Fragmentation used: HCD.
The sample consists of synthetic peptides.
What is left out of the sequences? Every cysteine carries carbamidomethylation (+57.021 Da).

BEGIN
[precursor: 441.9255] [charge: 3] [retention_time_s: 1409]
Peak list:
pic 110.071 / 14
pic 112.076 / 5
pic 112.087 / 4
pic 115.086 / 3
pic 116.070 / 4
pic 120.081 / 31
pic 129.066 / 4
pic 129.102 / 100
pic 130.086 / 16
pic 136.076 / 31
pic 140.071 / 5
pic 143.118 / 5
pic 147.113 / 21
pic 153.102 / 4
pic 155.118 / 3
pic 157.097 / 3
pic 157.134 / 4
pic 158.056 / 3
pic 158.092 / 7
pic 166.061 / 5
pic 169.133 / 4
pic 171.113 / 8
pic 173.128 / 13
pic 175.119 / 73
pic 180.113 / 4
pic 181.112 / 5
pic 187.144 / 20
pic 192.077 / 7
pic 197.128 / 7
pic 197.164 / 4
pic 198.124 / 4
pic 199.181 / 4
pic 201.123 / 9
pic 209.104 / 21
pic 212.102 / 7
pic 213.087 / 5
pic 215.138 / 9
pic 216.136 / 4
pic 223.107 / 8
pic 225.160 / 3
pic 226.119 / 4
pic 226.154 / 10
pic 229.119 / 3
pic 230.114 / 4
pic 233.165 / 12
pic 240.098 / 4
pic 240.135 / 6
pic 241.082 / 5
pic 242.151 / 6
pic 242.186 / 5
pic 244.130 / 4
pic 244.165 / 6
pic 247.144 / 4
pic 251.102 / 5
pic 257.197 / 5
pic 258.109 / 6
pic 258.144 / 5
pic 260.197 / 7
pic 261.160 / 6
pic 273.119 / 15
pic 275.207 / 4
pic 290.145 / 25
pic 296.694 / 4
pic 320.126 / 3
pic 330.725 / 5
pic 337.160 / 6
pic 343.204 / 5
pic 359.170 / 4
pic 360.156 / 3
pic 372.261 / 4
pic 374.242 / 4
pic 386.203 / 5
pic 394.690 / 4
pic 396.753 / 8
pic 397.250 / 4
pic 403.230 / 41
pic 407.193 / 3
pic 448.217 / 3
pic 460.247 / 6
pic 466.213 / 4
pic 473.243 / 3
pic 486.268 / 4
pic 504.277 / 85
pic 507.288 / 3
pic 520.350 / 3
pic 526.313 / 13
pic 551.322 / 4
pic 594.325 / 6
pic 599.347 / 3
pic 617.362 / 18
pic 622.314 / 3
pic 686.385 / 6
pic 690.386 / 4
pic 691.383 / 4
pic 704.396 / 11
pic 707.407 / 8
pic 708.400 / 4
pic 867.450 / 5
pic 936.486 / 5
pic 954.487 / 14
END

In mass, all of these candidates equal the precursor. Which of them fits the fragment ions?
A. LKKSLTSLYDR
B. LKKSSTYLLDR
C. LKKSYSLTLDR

Result: C, LKKSYSLTLDR. b and y ions matched: 5 for A, 6 for B and 10 for C.

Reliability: 0.95
Matched peaks: 175.119 [y1]; 290.145 [y2]; 403.230 [y3]; 504.277 [y4]; 617.362 [y5]; 704.396 [y6]; 867.450 [y7]; 954.487 [y8]; 242.186 [b2]; 707.407 [b6]; 158.092 [y1-17]; 273.119 [y2-17]; 386.203 [y3-17]; 486.268 [y4-18]; 244.130 [y4-17^2]; 599.347 [y5-18]; 686.385 [y6-18]; 936.486 [y8-18]; 225.160 [b2-17]; 690.386 [b6-17]; 507.288 [int KKSY]; 112.087 [immonium R-17]; 136.076 [immonium Y]